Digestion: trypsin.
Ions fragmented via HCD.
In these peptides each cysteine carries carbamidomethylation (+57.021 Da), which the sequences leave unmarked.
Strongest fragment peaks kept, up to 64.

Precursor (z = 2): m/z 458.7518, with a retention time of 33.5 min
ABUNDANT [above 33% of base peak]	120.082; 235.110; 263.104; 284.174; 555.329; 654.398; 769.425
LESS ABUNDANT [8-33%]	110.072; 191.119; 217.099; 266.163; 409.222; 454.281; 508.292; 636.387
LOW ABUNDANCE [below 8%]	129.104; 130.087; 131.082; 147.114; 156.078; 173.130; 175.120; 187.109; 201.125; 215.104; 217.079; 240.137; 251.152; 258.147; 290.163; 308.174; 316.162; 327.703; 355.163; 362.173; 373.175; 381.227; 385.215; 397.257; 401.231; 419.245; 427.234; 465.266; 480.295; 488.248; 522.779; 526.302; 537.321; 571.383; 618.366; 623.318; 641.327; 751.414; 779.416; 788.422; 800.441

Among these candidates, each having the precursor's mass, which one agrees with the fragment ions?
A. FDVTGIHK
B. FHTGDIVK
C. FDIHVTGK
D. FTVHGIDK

FDVTGIHK, choice A. Match counts for b and y ions: 11 for A, 4 for B, 6 for C and 3 for D.

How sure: 0.99
Matched peaks: 110.072 immonium H; 120.082 immonium F; 129.104 y1-H2O; 130.087 y1-NH3; 147.114 y1; 173.130 VT-CO internal; 187.109 DV-CO internal; 201.125 VT internal; 215.104 DV internal; 235.110 a2; 240.137 VTG-H2O internal; 251.152 IH internal; 258.147 VTG internal; 263.104 b2; 266.163 y2-H2O; 284.174 y2; 308.174 GIH internal; 327.703 y6++; 362.173 b3; 373.175 DVTG internal; 385.215 y7++; 397.257 y3; 409.222 TGIH internal; 454.281 y4; 537.321 y5-H2O; 555.329 y5; 636.387 y6-H2O; 654.398 y6; 751.414 y7-H2O; 769.425 y7